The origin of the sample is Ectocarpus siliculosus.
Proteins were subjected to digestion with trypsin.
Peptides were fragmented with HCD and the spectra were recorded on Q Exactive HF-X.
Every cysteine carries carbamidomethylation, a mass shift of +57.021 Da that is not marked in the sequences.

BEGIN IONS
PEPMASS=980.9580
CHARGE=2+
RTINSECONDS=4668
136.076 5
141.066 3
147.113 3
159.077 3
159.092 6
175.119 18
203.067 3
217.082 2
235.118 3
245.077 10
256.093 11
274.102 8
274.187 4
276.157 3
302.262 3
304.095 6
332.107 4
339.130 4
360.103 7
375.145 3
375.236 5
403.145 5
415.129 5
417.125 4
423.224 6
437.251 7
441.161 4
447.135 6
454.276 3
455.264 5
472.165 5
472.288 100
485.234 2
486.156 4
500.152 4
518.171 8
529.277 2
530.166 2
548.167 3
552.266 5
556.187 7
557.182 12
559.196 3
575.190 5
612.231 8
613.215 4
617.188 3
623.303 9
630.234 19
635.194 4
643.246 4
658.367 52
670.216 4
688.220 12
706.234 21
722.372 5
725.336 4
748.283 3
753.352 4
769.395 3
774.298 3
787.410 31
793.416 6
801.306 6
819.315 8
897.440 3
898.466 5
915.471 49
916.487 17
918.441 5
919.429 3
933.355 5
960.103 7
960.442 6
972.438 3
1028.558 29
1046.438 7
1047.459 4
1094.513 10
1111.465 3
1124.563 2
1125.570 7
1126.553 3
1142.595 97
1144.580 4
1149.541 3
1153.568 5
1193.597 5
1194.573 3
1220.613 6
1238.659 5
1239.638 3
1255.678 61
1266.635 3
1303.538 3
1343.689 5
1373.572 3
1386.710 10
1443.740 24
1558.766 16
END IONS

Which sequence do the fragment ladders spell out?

Neutral precursor mass: 1959.901 Da, from m/z 980.9580 at charge 2+.

Starting from water plus a proton (19.018), the y series reads from the C-terminus:
y1 175.119: +156.101 = R
y2 274.187: +99.068 = V
y3 375.236: +101.049 = T
y4 472.288: +97.052 = P
y5 658.367: +186.079 = W
y6 787.410: +129.043 = E
y7 915.471: +128.061 = Q
y8 1028.558: +113.087 = L/I
y9 1142.595: +114.037 = N
y10 1255.678: +113.083 = L/I
y11 1386.710: +131.032 = M
y12 1443.740: +57.030 = G
y13 1558.766: +115.026 = D
Gap between the last y ion and the whole peptide (MH+): 402.14 = a gap (residues unknown)

b series, read from the N-terminus, starting from a proton (1.007):
b2 159.077: +158.070 = a gap (could be A + S, or G + T, in either order)
b3 274.102: +115.025 = D
b4 403.145: +129.043 = E
b5 518.171: +115.026 = D
b6 575.190: +57.019 = G
b7 706.234: +131.044 = M
b8 819.315: +113.081 = L/I
b9 933.355: +114.040 = N
b10 1046.438: +113.083 = L/I
b12 1303.538: +257.100 = a gap (could be A + W, or C(+57.02) + P, or E + Q, in either order)

Sequence with mass gaps: (158.070 Da)DEDGMLNLQEWPTVR. Read L as L or I.

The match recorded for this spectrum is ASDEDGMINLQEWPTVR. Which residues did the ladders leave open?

158.070 Da is AS, whose residues add up to 158.069.
Calculated mass 1959.900 Da; observed 1959.901 Da.

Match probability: 99%
Peak assignments:
141.066	b2-H2O
159.077	b2
159.092	W immonium
175.119	y1
203.067	int(SD)
217.082	int(DE-CO)
245.077	int(DE)
256.093	b3-H2O
274.102	b3
274.187	y2
304.095	int(DGM)
332.107	int(SDE)
360.103	int(DED)
375.236	y3
403.145	b4
417.125	int(DEDG)
447.135	int(SDED)
454.276	y4-H2O
455.264	y4-NH3
472.288	y4
485.234	int(NLQE)
518.171	b5
557.182	b6-H2O
575.190	b6
658.367	y5
688.220	b7-H2O
706.234	b7
722.372	y12 2+
769.395	y6-H2O
787.410	y6
801.306	b8-H2O
819.315	b8
915.471	y7
933.355	b9
972.438	p-NH3 2+
1028.558	y8
1046.438	b10
1125.570	y9-NH3
1142.595	y9
1238.659	y10-NH3
1255.678	y10
1303.538	b12
1386.710	y11
1443.740	y12
1558.766	y13